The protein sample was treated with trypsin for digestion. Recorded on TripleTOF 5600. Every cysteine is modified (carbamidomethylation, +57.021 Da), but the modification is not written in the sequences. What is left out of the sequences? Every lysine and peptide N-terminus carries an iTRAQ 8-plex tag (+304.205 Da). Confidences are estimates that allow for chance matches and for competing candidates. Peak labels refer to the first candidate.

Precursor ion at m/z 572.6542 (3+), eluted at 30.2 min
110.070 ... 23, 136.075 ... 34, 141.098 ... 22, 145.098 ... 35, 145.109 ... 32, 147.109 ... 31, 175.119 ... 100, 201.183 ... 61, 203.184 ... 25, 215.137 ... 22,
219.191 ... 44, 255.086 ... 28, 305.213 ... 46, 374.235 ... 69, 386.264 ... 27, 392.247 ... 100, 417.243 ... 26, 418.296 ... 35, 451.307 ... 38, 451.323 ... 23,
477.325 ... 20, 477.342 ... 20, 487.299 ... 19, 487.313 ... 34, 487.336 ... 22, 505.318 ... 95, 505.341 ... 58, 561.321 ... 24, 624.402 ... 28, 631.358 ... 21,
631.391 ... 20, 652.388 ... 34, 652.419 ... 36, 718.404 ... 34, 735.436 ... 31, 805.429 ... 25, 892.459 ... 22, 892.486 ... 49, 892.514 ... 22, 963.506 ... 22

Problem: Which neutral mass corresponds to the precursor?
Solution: The calculation (m/z − 1.00728) × 3 returns 1714.941 Da.

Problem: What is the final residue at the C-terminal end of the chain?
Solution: R, arginine.

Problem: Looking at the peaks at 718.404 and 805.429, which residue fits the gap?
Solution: It works out to 87.025, which fits serine (S) (residue mass 87.032).

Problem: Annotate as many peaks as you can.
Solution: 175.119 y1, 417.243 y3, 718.404 y6, 805.429 y7, 892.486 y8, 963.506 y9, 392.247 b1, 652.388 b3, 487.313 b2-H2O, 735.436 b4-H2O, 477.342 a2, 624.402 a3, 305.213 whole tag

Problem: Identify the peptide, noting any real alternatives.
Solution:
* SLFTASSSTLLER | high

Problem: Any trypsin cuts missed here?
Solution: Zero missed sites.

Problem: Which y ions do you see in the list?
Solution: y1, y3, y6, y7, y8 and y9.